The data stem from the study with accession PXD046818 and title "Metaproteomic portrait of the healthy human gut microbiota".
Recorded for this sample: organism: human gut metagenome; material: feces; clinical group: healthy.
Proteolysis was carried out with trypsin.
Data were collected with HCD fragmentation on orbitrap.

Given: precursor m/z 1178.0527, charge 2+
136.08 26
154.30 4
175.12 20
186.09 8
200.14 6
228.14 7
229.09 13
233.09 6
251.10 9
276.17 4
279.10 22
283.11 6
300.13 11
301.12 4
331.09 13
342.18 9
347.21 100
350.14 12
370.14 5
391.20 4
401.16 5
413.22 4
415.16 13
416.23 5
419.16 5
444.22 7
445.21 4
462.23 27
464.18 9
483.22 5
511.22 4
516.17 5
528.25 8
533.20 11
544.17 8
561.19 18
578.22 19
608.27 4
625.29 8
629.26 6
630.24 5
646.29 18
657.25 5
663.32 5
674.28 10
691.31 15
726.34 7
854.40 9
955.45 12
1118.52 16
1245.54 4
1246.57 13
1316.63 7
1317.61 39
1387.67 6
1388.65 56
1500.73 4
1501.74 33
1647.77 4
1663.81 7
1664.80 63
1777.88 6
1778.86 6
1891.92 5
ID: YDANNIYLAAEYTQTYNATR (confidence 99%)
Matched intensity: 70% | Precursor neutral mass: 2354.091 Da
Identified fragments: 136.08 imm(Y), 175.12 y1, 186.09 int AN, 200.14 int NI-CO, 228.14 int NI, 229.09 int NN, 251.10 a2, 276.17 y2, 279.10 b2, 300.13 int ANN, 301.12 int DAN, 342.18 int NNI, 347.21 y3, 350.14 b3, 391.20 int NIY, 413.22 int ANNI, 415.16 int DANN, 444.22 y4-NH3, 464.18 b4, 561.19 b5-NH3, 578.22 b5, 674.28 b6-NH3, 691.31 b6, 1246.57 y10, 1317.61 y11, 1388.65 y12, 1501.74 y13, 1647.77 y14-NH3, 1664.80 y14, 1777.88 y15, 1891.92 y16